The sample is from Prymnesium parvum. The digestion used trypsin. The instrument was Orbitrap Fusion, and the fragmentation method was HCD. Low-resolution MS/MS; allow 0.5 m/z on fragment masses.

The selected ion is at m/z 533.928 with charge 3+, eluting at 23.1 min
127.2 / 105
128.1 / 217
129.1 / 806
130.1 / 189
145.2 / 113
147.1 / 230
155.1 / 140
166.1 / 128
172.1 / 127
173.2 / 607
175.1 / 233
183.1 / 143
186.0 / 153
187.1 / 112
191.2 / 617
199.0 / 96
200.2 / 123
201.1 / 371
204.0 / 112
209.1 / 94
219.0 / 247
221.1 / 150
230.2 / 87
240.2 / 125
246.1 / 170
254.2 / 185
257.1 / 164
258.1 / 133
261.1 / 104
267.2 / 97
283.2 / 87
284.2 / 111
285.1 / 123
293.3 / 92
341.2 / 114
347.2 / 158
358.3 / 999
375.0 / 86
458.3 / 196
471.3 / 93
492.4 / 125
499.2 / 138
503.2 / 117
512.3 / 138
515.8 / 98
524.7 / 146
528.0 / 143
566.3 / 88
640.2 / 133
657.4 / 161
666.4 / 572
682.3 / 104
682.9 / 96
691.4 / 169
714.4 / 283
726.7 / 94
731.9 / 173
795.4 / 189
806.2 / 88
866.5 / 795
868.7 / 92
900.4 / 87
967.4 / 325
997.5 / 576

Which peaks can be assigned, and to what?
147.1 [y1+ +K], 204.0 [y2+ +G], 261.1 [y3+ +G], 358.3 [y4+ +P], 471.3 [y5+ +L], 657.4 [y7+ +GE], 714.4 [y8+ +G], 900.4 [y10+ +GE], 997.5 [y11+ +P], 499.2 [y11++], 691.4 [y15++], 219.0 [b2+ +M(+15.99)A], 347.2 [b3+ +Q], 129.1 [y1-H2O+], 341.2 [y4-NH3+], 201.1 [b2-H2O+], 682.3 [b7-H2O+], 191.2 [a2+], 528.0 [precursor-H2O+++]

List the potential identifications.
M(+15.99)AQGAKPGEGGELPGGK (confidence 0.99)

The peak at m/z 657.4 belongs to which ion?
m/z 657.4: y7+, the last 7 residues (GELPGGK), charge 1+.

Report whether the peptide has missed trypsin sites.
No.